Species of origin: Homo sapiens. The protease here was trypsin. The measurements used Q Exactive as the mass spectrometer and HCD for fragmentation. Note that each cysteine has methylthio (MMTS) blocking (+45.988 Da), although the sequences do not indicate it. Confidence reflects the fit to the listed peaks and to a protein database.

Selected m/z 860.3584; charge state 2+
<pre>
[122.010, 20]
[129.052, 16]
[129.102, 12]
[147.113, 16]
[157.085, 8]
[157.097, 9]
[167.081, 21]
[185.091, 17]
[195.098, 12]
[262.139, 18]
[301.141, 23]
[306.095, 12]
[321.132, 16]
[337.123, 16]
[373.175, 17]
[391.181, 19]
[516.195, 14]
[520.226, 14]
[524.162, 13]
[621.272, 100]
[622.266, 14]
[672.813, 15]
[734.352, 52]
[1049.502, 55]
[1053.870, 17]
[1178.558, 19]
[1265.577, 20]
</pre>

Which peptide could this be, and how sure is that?
[-17.0265]-QPCPSESDIITEEDK
Estimated confidence: firm, 99%
Lower-ranked matches: none

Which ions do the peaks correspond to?
y_5 621.27, y_9 1049.50, y_6 734.35, internal PS-H2O 167.08, y_11 1265.58, y_10 1178.56, y_3 391.18, y_2 262.14, y_3-H2O 373.18, internal PS 185.09, y_1 147.11, y_12-H2O++ 672.81, internal PSESD 516.20, y_4 520.23, b_5-H2O 524.16, y_1-H2O 129.10, internal PS-CO 157.10